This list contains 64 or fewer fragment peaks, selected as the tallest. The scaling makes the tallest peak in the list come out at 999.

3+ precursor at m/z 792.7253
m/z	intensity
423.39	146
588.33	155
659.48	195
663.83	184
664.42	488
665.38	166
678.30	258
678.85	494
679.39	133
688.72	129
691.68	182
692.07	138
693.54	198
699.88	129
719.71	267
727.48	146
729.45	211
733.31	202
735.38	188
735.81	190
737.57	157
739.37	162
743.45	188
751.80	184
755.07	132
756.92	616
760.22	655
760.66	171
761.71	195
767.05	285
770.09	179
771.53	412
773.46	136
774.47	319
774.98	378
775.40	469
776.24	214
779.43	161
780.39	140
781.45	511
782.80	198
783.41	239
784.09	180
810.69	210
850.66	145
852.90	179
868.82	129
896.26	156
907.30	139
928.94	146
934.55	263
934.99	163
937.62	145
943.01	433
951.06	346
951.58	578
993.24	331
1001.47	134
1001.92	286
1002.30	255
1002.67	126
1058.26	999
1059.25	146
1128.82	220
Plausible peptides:
- NM(ox)LTAQGREDQNQNTAISIQK | strong
Molecular formula: C95H162N32O37S
Mass error: +1.7 ppm
Neutral mass: 2375.154 Da
Peak labels: 588.33 [y5]; 659.48 [y6]; 760.22 [y7]; 951.06 [y17++]; 1001.47 [y18++]; 1058.26 [y19++]; 751.80 [b13++]; 678.85 [b12-H2O++]

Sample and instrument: The sample material stems from Arabidopsis thaliana. The sample: strain: Col-0; material: seedlings; time: 12 days growth; extract: Strep-Tactin affinity purification of TST-AGO1 complexes. The enzyme used for digestion was trypsin. Fragment spectra were generated by CID and measured on Orbitrap Fusion. MS2 resolution: low (0.5 m/z tolerance).